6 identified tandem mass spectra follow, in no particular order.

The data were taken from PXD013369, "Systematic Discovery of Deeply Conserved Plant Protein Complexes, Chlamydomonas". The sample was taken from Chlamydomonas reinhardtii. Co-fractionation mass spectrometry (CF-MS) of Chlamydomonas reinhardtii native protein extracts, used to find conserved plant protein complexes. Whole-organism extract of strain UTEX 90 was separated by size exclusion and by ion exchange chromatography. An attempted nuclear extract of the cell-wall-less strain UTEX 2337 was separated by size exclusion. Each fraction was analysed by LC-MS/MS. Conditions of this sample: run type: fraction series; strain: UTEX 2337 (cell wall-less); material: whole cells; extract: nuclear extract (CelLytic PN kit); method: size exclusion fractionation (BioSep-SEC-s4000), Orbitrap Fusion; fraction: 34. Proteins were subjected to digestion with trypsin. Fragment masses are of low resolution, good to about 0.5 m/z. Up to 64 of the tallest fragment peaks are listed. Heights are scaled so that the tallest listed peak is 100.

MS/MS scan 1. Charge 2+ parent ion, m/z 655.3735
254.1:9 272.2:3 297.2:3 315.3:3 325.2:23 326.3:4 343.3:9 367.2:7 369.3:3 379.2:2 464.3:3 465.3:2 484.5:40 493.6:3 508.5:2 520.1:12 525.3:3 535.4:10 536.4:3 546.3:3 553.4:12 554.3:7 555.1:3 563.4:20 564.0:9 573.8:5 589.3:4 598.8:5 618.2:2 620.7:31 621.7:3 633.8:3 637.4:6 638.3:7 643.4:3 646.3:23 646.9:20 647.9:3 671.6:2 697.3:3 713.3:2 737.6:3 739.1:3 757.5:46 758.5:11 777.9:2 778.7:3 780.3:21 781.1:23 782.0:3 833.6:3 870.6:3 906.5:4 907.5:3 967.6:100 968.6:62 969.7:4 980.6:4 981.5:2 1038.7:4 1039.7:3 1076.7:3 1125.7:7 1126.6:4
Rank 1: LASAPLPAGGQLSK
Probability: 0.99
Residues whose order the peaks leave open: L1-A2, P7-A8, G9-L12, S13-K14
Peaks accounted for: 967.6 = y10 | 968.6 = y10 isotope | 757.5 = y8 | 484.5 = y10++ | 325.2 = b4-H2O | 646.3 = precursor-H2O++ | 563.4 = y12++ | 520.1 = y11++ | 553.4 = b6 | 758.5 = y8 isotope | 535.4 = b6-H2O | 343.3 = b4 | 254.1 = b3-H2O | 1125.7 = y12 | 1038.7 = y11 | 589.3 = y6 | 1126.6 = y12 isotope | 272.2 = b3 | 525.3 = a6 | 1039.7 = y11 isotope | 870.6 = y9 | 1076.7 = b12 | 315.3 = a4 | 643.4 = y7-NH3 | 379.2 = y8++

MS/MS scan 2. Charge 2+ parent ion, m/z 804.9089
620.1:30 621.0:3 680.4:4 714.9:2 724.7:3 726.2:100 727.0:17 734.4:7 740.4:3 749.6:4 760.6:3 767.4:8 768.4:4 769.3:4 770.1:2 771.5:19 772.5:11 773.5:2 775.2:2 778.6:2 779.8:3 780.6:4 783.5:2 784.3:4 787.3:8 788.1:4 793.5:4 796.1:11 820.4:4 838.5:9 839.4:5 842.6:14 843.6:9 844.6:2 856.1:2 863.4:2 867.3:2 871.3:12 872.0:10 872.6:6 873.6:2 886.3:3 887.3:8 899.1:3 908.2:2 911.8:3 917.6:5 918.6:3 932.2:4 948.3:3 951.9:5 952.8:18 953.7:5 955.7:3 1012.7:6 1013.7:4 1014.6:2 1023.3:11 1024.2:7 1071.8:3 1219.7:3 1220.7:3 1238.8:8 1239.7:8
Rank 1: ASPDPEGLAPLLEGSR
Probability: 0.90
Residues whose order the peaks leave open: A1-S2, P3-D4, P5-E6, P10-R16
Peaks accounted for: 726.2 = y14++ | 620.1 = y12++ | 771.5 = y7 | 842.6 = y8 | 772.5 = y7 isotope | 796.1 = precursor-H2O++ | 838.5 = b9 | 843.6 = y8 isotope | 1238.8 = y12 | 767.4 = b8 | 1012.7 = y10 | 839.4 = b9 isotope | 820.4 = b9-H2O | 1013.7 = y10 isotope | 768.4 = b8 isotope | 955.7 = y9

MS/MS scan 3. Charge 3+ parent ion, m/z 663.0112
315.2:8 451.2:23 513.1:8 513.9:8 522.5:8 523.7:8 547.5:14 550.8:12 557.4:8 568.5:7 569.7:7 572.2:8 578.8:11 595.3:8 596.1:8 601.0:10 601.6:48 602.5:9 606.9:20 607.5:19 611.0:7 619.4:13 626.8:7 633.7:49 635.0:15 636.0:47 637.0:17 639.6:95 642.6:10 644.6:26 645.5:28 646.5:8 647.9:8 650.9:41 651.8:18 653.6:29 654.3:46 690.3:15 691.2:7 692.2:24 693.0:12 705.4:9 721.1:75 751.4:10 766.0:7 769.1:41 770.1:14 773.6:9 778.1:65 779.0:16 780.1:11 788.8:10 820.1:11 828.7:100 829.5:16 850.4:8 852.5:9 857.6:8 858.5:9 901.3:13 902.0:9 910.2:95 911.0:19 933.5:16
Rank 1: APYTNGLNLPAIGSATDRR
Probability: 0.99
Residues whose order the peaks leave open: N5-L7, P10-G13, S14-R19
Peaks accounted for: 828.7 = y16++ | 639.6 = y18+++ | 910.2 = y17++ | 721.1 = y14++ or b15++ | 778.1 = y15++ | 636.0 = y12++ | 547.5 = y4 or b5 | 578.8 = y11++ | 705.4 = y6 | 858.5 = y8-NH3 | 522.5 = y10++ | 626.8 = y12-H2O++

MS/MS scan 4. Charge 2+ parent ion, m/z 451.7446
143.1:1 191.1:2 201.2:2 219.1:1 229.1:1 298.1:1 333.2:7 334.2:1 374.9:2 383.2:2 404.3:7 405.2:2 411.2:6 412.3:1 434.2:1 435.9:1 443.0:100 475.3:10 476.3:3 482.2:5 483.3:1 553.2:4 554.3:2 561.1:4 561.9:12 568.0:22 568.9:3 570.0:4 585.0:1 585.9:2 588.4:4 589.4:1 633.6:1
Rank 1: QWIAAWK
Probability: 0.99
Residues whose order the peaks leave open: Q1-W2, W6-K7
Peaks accounted for: 443.0 = precursor-H2O++ | 475.3 = y4 | 333.2 = y2 | 404.3 = y3 | 411.2 = b3-NH3 | 482.2 = b4-NH3 | 588.4 = y5 | 553.2 = b5-NH3 | 476.3 = y4 isotope | 405.2 = y3 isotope | 554.3 = b5-NH3 isotope | 412.3 = b3-NH3 isotope | 483.3 = b4-NH3 isotope | 589.4 = y5 isotope

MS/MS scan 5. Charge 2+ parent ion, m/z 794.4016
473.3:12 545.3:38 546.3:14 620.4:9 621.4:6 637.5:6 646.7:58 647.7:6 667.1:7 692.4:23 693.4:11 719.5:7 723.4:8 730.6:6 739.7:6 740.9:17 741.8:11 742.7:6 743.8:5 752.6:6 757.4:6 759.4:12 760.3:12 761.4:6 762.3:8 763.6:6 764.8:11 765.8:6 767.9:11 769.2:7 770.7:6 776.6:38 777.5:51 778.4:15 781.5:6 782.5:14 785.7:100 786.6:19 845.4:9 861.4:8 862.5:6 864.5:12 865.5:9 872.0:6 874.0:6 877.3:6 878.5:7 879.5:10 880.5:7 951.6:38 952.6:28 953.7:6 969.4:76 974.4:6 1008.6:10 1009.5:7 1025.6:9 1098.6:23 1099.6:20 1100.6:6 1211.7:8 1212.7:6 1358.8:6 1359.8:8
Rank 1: QTFLFSATFPSDVK
Probability: 0.99
Residues whose order the peaks leave open: A7-T8, P10-K14
Peaks accounted for: 785.7 = precursor-H2O++ | 777.5 = b7-H2O | 951.6 = y9 | 545.3 = y5 | 952.6 = y9 isotope | 1098.6 = y10 | 692.4 = y6 | 1099.6 = y10 isotope | 546.3 = y5 isotope | 473.3 = b4-NH3 | 864.5 = y8 | 693.4 = y6 isotope | 879.5 = b8-NH3 | 620.4 = b5-NH3 | 1025.6 = b9-H2O | 1211.7 = y11 | 878.5 = b8-H2O | 880.5 = b8-NH3 isotope | 1358.8 = y12 | 730.6 = y13++ | 1212.7 = y11 isotope | 637.5 = b5

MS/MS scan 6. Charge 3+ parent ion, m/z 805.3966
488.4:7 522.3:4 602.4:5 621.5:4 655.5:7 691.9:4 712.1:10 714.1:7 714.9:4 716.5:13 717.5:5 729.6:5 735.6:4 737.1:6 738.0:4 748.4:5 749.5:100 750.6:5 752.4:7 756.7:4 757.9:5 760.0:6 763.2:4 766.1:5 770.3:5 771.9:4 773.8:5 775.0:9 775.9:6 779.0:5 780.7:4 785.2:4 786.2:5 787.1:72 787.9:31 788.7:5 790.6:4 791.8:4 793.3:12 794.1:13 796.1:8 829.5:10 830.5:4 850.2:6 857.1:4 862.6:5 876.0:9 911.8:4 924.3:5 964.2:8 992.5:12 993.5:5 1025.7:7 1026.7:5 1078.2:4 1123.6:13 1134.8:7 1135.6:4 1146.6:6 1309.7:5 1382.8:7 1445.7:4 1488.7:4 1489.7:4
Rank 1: ATGTGSIASGDEVYLYINNPMLK
Probability: 0.90
Residues whose order the peaks leave open: A1-V13, P20-M21, L22-K23
Peaks accounted for: 716.5 = y6 | 992.5 = y8 | 793.3 = b16++ | 829.5 = y7 | 712.1 = b15++ | 964.2 = b19++ | 655.5 = b14++ | 488.4 = y4 | 1146.6 = b13 | 602.4 = y5 | 717.5 = y6 isotope | 993.5 = y8 isotope | 1309.7 = b14 | 1078.2 = b21++ | 830.5 = y7 isotope